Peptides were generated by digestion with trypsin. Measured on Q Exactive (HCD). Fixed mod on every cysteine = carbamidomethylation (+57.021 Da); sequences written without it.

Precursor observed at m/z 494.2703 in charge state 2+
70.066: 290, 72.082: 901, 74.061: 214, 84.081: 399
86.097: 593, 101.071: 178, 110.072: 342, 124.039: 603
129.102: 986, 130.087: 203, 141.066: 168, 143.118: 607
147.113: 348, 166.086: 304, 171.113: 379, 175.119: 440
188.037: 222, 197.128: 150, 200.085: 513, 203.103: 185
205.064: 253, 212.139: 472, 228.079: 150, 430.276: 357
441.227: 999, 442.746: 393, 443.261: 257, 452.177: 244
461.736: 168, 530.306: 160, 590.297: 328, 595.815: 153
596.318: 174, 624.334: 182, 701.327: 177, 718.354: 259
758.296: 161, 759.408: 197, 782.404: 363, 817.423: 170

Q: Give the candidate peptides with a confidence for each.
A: GLVQM(ox)GPAAK, 0.99

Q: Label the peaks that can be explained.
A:
ion	m/z
imm P	70.07
imm V	72.08
imm K-NH3	84.08
imm L/I	86.10
imm Q	101.07
y(1)-H2O	129.10
y(1)-NH3	130.09
a(2)	143.12
y(1)	147.11
b(2)	171.11
y(5)	443.26
y(6)	590.30
y(7)-NH3	701.33
y(7)	718.35
y(8)	817.42